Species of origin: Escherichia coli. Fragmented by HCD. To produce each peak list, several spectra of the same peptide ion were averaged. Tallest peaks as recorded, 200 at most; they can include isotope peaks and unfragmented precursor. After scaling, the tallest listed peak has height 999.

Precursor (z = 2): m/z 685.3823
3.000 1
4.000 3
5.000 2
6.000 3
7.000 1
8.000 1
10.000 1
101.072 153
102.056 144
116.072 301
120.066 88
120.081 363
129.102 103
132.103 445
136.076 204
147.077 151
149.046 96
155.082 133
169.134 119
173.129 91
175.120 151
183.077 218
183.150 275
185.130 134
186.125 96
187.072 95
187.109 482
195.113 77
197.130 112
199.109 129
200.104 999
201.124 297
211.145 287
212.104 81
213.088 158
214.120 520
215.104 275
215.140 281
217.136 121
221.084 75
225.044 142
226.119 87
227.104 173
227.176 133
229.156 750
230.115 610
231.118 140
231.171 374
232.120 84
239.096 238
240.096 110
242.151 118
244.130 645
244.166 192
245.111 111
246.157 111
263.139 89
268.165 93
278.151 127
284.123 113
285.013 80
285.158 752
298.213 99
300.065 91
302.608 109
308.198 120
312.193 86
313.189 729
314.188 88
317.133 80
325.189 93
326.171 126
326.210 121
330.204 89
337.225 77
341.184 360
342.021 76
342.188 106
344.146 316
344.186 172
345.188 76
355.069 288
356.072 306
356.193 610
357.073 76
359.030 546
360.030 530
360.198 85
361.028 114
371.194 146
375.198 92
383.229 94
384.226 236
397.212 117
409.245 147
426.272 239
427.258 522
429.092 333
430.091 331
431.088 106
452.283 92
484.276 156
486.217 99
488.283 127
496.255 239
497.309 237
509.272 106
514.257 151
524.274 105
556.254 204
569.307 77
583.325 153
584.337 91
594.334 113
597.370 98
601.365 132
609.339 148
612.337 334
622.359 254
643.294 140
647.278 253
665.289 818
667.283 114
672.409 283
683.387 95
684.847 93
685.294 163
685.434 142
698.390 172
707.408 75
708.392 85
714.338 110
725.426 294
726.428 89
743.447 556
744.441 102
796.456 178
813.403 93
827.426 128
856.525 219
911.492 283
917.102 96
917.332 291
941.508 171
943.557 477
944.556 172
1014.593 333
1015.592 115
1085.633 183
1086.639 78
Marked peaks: 101.072 is Imm-Q, 132.103 is y1, 183.077 is b2-NH3, 200.104 is b2, 231.171 is y2, 313.189 is b3, 314.188 is b3 13C, 409.245 is b4-NH3, 426.272 is b4, 497.309 is b5, 584.337 is a6, 594.334 is b6-H2O, 612.337 is b6, 707.408 is b7-H2O, 708.392 is b7-NH3, 725.426 is b7, 726.428 is b7 13C, 796.456 is b8, 911.492 is b9
Peptide call: AQLLADLADLDVL (99%)
PTMs: none; Formula: C61H104N14O21; Theoretical neutral mass: 1368.7500 Da; Share of listed intensity explained: 17%; Bonds covered: 10 of 12; Source protein: Acetyl-coenzyme A carboxylase carboxyl transferase subunit alpha (accA, P0ABD5); Location: 288-300; Stretches of unproven order: A1-Q2, L10-D11